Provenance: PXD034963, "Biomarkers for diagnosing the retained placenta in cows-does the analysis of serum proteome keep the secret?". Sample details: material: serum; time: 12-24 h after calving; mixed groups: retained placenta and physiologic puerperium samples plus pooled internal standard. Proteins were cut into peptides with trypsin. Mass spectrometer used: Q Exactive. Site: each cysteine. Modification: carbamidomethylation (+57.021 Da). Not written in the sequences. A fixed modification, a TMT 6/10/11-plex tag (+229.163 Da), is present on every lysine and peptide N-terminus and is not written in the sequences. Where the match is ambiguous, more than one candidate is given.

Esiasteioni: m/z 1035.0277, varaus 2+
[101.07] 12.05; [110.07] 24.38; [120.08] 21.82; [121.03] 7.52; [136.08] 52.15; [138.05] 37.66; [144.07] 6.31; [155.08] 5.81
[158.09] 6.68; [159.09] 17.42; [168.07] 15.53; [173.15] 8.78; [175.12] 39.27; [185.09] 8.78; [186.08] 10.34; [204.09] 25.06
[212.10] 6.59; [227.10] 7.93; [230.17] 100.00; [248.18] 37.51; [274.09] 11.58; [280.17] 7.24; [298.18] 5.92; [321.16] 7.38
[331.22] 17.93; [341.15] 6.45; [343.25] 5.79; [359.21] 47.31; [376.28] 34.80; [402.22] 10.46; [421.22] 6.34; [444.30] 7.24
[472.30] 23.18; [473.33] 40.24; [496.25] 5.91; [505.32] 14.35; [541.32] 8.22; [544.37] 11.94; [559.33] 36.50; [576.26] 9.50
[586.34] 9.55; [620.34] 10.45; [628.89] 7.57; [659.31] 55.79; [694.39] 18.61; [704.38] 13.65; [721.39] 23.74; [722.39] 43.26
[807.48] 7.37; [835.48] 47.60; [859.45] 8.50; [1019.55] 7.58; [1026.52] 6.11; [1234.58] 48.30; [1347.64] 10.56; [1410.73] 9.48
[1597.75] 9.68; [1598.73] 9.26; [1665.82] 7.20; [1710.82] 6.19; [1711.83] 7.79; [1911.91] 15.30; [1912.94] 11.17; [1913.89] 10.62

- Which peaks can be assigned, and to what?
  175.12: y1 +R, 496.25: y4 +SAY, 659.31: y5 +Y, 1234.58: y10, 1347.64: y11 +L, 1597.75: y13 +SY, 1710.82: y14 +L, 359.21: b1 +E, 472.30: b2 +L, 559.33: b3 +S, 722.39: b4 +Y, 835.48: b5 +L, 1019.55: b7 +PS, 1410.73: b10 +LYD, 158.09: y1-NH3, 321.16: y2-NH3, 541.32: b3-H2O, 704.38: b4-H2O, 331.22: a1, 444.30: a2, 694.39: a4, 807.48: a5, 1026.52: precursor-NH3 2+, 185.09: int. PS, 280.17: int. LPS-H2O, 298.18: int. LPS, 576.26: int. PSLYD, 136.08: imm. Y, 230.17: whole tag, 1711.83: y14 M+1

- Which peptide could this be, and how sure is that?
  #1 ELSYLPSLYDYSAYR (0.99)

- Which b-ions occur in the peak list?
  b1, b2, b3, b4, b5, b7 and b10.

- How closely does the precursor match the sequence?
  The error is +2.5 ppm relative to the theoretical m/z of 1035.0251.

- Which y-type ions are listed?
  y1, y4, y5, y10, y11, y13 and y14.

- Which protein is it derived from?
  Complement component C7 (C7, Q29RQ1), residues 279 to 293.